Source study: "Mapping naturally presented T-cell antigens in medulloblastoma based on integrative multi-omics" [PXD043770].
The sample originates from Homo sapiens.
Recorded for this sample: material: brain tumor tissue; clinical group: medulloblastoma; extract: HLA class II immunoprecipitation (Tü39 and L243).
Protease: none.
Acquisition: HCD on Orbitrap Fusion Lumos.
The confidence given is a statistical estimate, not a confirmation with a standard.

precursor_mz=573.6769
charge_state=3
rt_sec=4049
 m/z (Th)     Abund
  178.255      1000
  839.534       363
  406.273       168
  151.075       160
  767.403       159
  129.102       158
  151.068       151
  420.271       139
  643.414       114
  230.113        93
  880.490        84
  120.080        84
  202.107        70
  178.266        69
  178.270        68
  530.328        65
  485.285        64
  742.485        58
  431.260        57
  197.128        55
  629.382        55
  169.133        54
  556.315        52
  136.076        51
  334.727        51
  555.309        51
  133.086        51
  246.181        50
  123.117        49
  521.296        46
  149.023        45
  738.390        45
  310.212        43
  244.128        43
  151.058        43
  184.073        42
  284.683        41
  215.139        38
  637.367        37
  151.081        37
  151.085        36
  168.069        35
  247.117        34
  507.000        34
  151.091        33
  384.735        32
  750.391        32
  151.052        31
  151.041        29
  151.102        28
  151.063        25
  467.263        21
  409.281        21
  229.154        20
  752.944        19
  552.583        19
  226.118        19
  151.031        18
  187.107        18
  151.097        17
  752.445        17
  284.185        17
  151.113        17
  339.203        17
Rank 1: DKPQLQGIPVLVLGNK
Assignment confidence: probable, 90%
Modified residues: none
Elemental formula: C78H135N21O22
Theoretical neutral mass: 1718.0091 Da
Share of listed intensity explained: 31%
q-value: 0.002
Neutral mass: 1718.009 Da
Order taken from the database: D1-K2, P3-G7, L13-K16
Marked peaks: 839.534 y8; 767.403 b7; 129.102 y1-H2O; 420.271 y8^2; 643.414 y6; 880.490 b8; 530.328 y5; 742.485 y7; 431.260 y4; 310.212 internal IPV; 244.128 b2; 637.367 internal PQLQGI; 151.081 y3-NH3^2; 467.263 internal PQLQ; 409.281 internal PVLV; 226.118 b2-H2O; 339.203 internal PQL